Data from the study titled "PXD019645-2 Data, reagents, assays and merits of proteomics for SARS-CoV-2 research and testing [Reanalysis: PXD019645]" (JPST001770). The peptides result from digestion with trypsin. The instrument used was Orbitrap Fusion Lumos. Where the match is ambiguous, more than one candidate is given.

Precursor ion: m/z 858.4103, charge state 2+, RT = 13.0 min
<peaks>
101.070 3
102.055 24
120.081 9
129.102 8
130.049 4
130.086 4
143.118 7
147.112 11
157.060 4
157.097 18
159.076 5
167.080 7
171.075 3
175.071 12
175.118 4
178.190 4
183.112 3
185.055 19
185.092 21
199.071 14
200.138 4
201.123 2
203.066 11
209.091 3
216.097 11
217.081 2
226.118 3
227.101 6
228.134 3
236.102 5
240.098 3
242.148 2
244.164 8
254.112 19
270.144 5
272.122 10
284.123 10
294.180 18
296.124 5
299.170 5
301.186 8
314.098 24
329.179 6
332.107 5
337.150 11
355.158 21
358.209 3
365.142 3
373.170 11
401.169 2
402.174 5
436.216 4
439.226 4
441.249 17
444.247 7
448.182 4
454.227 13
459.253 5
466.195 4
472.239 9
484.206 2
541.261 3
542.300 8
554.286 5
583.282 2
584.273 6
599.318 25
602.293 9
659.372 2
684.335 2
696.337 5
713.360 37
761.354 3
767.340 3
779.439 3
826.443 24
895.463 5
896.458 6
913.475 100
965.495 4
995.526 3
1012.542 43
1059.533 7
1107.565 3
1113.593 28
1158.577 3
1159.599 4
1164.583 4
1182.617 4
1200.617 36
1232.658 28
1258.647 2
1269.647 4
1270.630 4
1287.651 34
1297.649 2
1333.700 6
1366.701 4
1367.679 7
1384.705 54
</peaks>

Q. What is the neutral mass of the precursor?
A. 1714.806 Da [(m/z − 1.00728) × 2].

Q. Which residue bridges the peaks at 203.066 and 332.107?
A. With a residue mass of 129.043, glutamate (E) matches the gap of 129.041.

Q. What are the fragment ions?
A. immonium E at 102.055, immonium F at 120.081, y1-H2O at 129.102, y1-NH3 at 130.086, y1 at 147.112, internal-PS-CO at 157.097, internal-GT at 159.076, internal-PS-H2O at 167.080, a2 at 175.071, internal-TV-H2O at 183.112, b2-H2O at 185.055, internal-PS at 185.092, internal-SE-H2O at 199.071, internal-LN-CO at 200.138, internal-TV at 201.123, b2 at 203.066, internal-EP-H2O at 209.091, internal-SE at 217.081, internal-EP at 227.101, internal-LN at 228.134, internal-PSS-H2O at 254.112, internal-PSS at 272.122, y2 at 294.180, b3-H2O at 314.098, b3 at 332.107, internal-PSST at 373.170, internal-SEPS at 401.169, y3 at 441.249, internal-PSSTV at 472.239, y4 at 542.300, y5 at 599.318, y6-NH3 at 696.337, y6 at 713.360, y7 at 826.443, y8-H2O at 895.463, y8 at 913.475, y9-NH3 at 995.526, y9 at 1012.542, y10 at 1113.593, y11-H2O at 1182.617, y11 at 1200.617, y12-H2O at 1269.647, y12-NH3 at 1270.630, y12 at 1287.651, y13-H2O at 1366.701, y13-NH3 at 1367.679, y13 at 1384.705

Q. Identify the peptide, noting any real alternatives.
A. {"DSEPSSTVSLNGTFFK": 0.99}

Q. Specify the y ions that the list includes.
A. y1, y2, y3, y4, y5, y6, y7, y8, y9, y10, y11, y12 and y13.

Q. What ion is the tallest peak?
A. m/z 913.475 = y8; the last 8 residues (SLNGTFFK), charge 1+.

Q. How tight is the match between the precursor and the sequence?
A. The calculated m/z equals 858.4098; accordingly, the error equals +0.6 ppm.

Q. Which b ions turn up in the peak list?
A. b2 and b3.